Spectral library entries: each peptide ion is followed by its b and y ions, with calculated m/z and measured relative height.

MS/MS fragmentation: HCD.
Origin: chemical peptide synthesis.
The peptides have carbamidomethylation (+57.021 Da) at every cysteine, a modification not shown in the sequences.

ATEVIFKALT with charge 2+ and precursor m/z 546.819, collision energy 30
120.066 524 y1
173.092 712 b2
233.150 100 y2
302.135 737 b3
346.721 112 y6 2+
401.203 487 b4
432.282 575 y4
514.287 150 b5
579.350 974 y5
692.434 999 y6
789.451 150 b7
791.503 512 y7
860.488 587 b8
920.545 237 y8
973.572 162 b9

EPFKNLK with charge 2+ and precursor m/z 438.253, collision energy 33
147.113 999 y1
227.103 29 b2
260.197 257 y2
325.205 114 y5 2+
373.732 328 y6 2+
374.240 585 y3
502.266 29 b4
502.335 457 y4
616.309 29 b5
649.403 485 y5
729.393 100 b6
746.456 71 y6

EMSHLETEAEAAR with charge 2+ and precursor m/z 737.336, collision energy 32
175.119 150 y1
246.156 30 y2
261.090 40 b2
317.193 140 y3
348.122 10 b3
446.236 40 y4
485.181 240 b4
517.273 200 y5
563.778 470 y10 2+
598.265 180 b5
607.294 270 y11 2+
646.315 140 y6
672.814 70 y12 2+
727.308 80 b6
747.363 460 y7
828.356 20 b7
876.406 999 y8
957.398 20 b8
989.490 859 y9
1028.435 20 b9
1126.549 100 y10
1157.478 20 b10
1213.581 120 y11

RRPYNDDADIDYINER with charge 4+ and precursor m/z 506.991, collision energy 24
175.119 20 y1
266.148 30 y4 2+
304.162 20 y2
347.680 60 y5 2+
401.701 30 b6 2+
405.193 10 y6 2+
418.204 440 y3
459.215 70 b7 2+
494.733 80 b8 2+
531.289 280 y4
552.247 999 b9 2+
608.789 200 b10 2+
666.302 739 b11 2+
694.352 180 y5
747.834 240 b12 2+
809.379 100 y6

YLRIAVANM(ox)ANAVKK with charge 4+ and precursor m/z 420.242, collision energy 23
147.113 230 y1
217.132 51 b3 2+
273.674 51 b4 2+
275.208 102 y2
309.192 230 b5 2+
315.700 51 y6 2+
321.508 77 y9 3+
354.531 102 y10 3+
358.726 102 b6 2+
374.276 51 y3
389.218 179 y7 2+
394.245 51 b7 2+
433.256 77 b3
446.239 487 y8 2+
451.266 154 b8 2+
467.938 435 y13 3+
481.758 999 y9 2+
505.633 897 y14 3+
524.784 128 b9 2+
531.292 615 y10 2+
546.340 102 b4
559.356 154 y5
566.811 154 y11 2+
617.377 487 b5
630.393 205 y6
716.445 205 b6
777.429 51 y7
787.482 51 b7

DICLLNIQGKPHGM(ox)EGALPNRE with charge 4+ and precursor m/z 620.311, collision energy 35
148.060 140 y1
229.118 410 b2
258.132 230 y4 2+
304.162 20 y2
314.674 30 y5 2+
389.149 230 b3
418.204 70 y3
502.233 100 b4
515.257 999 y4
546.267 10 y15 3+
583.962 30 y16 3+
613.783 30 y11 2+
615.317 70 b5
621.976 40 y17 3+
628.341 110 y5
659.671 60 y18 3+
662.309 190 y12 2+
695.369 30 b12 2+
697.365 60 y19 3+
699.378 50 y6
723.880 30 b13 2+
726.357 30 y13 2+
729.360 50 b6
750.709 90 y20 3+
754.867 180 y14 2+
756.400 110 y7
788.403 20 y21 3+
818.897 100 y15 2+
842.444 20 b7
875.439 90 y16 2+
885.442 40 y8
890.429 20 b16 2+
925.948 20 b17 2+
932.460 100 y17 2+
989.002 70 y18 2+
1089.499 30 y10
1323.611 30 y12

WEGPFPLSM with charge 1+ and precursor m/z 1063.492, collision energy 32
237.090 170 y2
316.129 100 b2
350.174 70 y3
373.151 120 b3
447.227 999 y4
470.203 40 b4
594.296 80 y5
617.272 140 b5
691.348 90 y6
748.370 130 y7
827.409 60 b7
914.441 40 b8

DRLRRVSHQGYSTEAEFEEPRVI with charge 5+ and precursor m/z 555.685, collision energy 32
132.102 60 y1
242.666 80 y4 2+
387.271 30 y3
402.559 40 b10 3+
445.243 50 y7 2+
456.913 60 b11 3+
484.324 999 y4
485.924 60 b12 3+
510.794 20 b8 2+
519.606 80 b13 3+
562.620 809 b14 3+
586.299 569 b15 3+
603.334 20 b10 2+
613.367 320 y5
629.314 699 b16 3+
678.336 60 b17 3+
684.866 30 b11 2+
721.351 50 b18 3+
728.382 20 b12 2+
742.409 340 y6
778.906 20 b13 2+
843.427 140 b14 2+
878.945 100 b15 2+
889.478 160 y7
943.467 100 b16 2+
1018.520 20 y8